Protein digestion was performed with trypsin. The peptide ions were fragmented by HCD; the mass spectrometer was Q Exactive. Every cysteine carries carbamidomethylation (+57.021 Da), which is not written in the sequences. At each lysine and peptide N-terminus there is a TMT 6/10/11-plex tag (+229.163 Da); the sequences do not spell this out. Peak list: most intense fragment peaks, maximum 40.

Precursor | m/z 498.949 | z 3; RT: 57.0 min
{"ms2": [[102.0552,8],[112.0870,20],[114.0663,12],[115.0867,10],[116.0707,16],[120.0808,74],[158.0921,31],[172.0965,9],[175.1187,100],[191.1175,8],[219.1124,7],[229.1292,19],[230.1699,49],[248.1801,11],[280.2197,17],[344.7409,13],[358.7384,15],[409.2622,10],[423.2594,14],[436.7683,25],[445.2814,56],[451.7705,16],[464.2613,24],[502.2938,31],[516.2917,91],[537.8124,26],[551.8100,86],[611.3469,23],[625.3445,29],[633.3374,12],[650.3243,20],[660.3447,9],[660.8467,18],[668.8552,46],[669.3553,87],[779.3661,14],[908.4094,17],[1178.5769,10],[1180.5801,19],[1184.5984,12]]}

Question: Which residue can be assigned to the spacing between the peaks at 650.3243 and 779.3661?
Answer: The interval measures 129.0418 and matches glutamate (E), residue mass 129.0426.

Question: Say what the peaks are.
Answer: 175.12 y1; 464.26 y4; 650.32 y6; 779.37 y7; 908.41 y8; 358.74 b2^2+; 423.26 b3^2+; 451.77 b4^2+; 516.29 b5^2+; 551.81 b6^2+; 625.34 b7^2+; 158.09 y1-NH3; 229.13 y2-NH3; 191.12 int(AF-CO); 219.11 int(AF); 102.06 Imm-E; 112.09 Imm-R-NH3; 120.08 Imm-F; 230.17 whole tag

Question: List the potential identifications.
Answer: KEEGEAFAR
Probability: 99%
Next best: none

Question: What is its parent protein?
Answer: Ras-related protein Rab-2A (Rab2a, P53994), residues 131 to 139.